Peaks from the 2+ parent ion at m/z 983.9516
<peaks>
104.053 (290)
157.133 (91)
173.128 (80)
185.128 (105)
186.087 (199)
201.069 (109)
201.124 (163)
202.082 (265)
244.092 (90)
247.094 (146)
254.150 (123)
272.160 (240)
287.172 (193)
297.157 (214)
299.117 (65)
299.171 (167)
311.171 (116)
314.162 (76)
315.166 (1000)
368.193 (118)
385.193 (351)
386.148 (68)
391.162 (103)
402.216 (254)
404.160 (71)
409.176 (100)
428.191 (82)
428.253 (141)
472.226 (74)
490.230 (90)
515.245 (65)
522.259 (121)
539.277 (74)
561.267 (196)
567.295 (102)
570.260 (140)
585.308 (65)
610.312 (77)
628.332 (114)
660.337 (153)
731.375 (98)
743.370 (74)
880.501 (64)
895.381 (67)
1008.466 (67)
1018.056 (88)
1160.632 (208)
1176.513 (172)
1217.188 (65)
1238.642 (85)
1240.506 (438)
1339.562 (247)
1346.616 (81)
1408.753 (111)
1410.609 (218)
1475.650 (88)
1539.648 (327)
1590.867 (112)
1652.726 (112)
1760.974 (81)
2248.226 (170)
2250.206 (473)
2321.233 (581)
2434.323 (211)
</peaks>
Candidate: NSLIEAVCELDEELM(ox)DK, 99%
Mods: oxidation on M15
Theoretical neutral mass: 1965.8911 Da
Error: -1.3 ppm
Protein: Elongation factor G (fusA, P80868)
Protein positions: 212-228
Precursor neutral mass: 1965.889 Da
Order taken from the database: N1-S2, C8-E9, D11-E13, M15-K17
Labelled peaks:
<peaks>
104.053 (290) immonium M
157.133 (91) ?
173.128 (80) ?
185.128 (105) ?
186.087 (199) ?
201.069 (109) ?
201.124 (163) ?
202.082 (265) b2+
244.092 (90) ?
247.094 (146) ?
254.150 (123) ?
272.160 (240) ?
287.172 (193) a3+
297.157 (214) b3-H2O+
299.117 (65) ?
299.171 (167) ?
311.171 (116) ?
314.162 (76) ?
315.166 (1000) b3+
368.193 (118) ?
385.193 (351) ?
386.148 (68) ?
391.162 (103) y3-H2O+
402.216 (254) ?
404.160 (71) ?
409.176 (100) y3+
428.191 (82) ?
428.253 (141) b4+
472.226 (74) ?
490.230 (90) ?
515.245 (65) ?
522.259 (121) y4+
539.277 (74) b5-H2O+
561.267 (196) ?
567.295 (102) ?
570.260 (140) ?
585.308 (65) ?
610.312 (77) b6-H2O+
628.332 (114) b6+
660.337 (153) ?
731.375 (98) ?
743.370 (74) ?
880.501 (64) ?
895.381 (67) y7+
1008.466 (67) y8+
1018.056 (88) ?
1160.632 (208) ?
1176.513 (172) y10-CH4SO+
1217.188 (65) ?
1238.642 (85) ?
1240.506 (438) y10+
1339.562 (247) y11+
1346.616 (81) y12-CH4SO+
1408.753 (111) ?
1410.609 (218) y12+
1475.650 (88) y13-CH4SO+
1539.648 (327) y13+
1590.867 (112) ?
1652.726 (112) y14+
1760.974 (81) ?
2248.226 (170) ?
2250.206 (473) ?
2321.233 (581) ?
2434.323 (211) ?
</peaks>

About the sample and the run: This sample is of Bacillus subtilis subsp. subtilis str. 168 origin. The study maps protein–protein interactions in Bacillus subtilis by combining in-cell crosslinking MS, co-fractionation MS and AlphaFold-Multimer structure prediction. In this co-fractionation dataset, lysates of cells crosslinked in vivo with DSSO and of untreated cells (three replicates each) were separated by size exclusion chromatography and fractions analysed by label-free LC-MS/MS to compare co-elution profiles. Sample conditions: strain: 168. The peptides result from digestion with trypsin. What were the spectra measured on? Q Exactive.